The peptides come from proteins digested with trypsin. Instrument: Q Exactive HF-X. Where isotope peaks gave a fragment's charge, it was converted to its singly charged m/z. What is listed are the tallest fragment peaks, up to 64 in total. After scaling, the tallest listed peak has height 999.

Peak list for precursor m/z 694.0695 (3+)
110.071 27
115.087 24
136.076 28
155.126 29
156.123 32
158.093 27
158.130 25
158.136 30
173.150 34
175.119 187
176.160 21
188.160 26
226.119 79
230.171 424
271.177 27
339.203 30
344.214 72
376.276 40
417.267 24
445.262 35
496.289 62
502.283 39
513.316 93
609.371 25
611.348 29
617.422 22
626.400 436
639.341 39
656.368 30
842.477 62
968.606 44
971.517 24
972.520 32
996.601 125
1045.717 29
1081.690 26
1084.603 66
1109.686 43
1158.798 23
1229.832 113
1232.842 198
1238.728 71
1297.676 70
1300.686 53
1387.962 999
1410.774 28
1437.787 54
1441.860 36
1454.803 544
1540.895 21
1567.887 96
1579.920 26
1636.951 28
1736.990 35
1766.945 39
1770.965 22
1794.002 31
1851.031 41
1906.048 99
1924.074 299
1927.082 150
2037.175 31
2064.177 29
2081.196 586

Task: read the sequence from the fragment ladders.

For the precursor at m/z 694.0695 in charge state 3+, the neutral mass is 2079.187 Da.

Start at 19.018 (water plus a proton) and follow the y series from the C-terminus:
y1 175.119: +156.101 = R
y(n) 513.316: +338.197 = residues left unassigned
y(n) 626.400: +113.084 = L/I
y(n) 842.477: +216.077 = a gap, perhaps D + T, or E + S
y(n) 971.517: +129.040 = E
y(n) 1084.603: +113.086 = L/I
y(n) 1441.860: +357.257 = K(+229.16)
y(n) 1736.990: +295.130 = residues left unassigned
Last y -> MH+ (whole peptide): 343.20 = N with the terminal +229.16

b series, N-terminal residue first, counted from a proton (1.007):
b1 344.214: +343.207 = N with the terminal +229.16
b2 445.262: +101.048 = T
b3 502.283: +57.021 = G
b4 639.341: +137.058 = H
b5 996.601: +357.260 = K(+229.16)
b6 1109.686: +113.085 = L/I
b7 1238.728: +129.042 = E
b9 1454.803: +216.075 = a gap, perhaps D + T, or E + S
b10 1567.887: +113.084 = L/I

That gives (tmt)-NTGHK(tmt)LE<gap 216.075>L<gap 338.197>R; these steps do not settle the rest. L = Leu or Ile.

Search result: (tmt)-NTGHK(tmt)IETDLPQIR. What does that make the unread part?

TD accounts for the 216.075 gap (calc. 216.075).
PQI accounts for the 338.197 gap (calc. 338.195).
The peptide's calculated mass is 2079.184 Da.

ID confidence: 0.99
Peak annotations:
mz,ion
110.07,imm H
158.09,y1-NH3
175.12,y1
230.17,tag ion
271.18,y2-NH3
339.20,int(LPQ)
344.21,b1
417.27,a2
445.26,b2
496.29,y4-NH3
502.28,b3
513.32,y4
609.37,y5-NH3
611.35,a4
626.40,y5
639.34,b4
842.48,y7
968.61,a5
971.52,y8
996.60,b5
1081.69,a6
1084.60,y9
1109.69,b6
1238.73,b7
1437.79,b9-NH3
1441.86,y10
1454.80,b9
1567.89,b10
1736.99,y13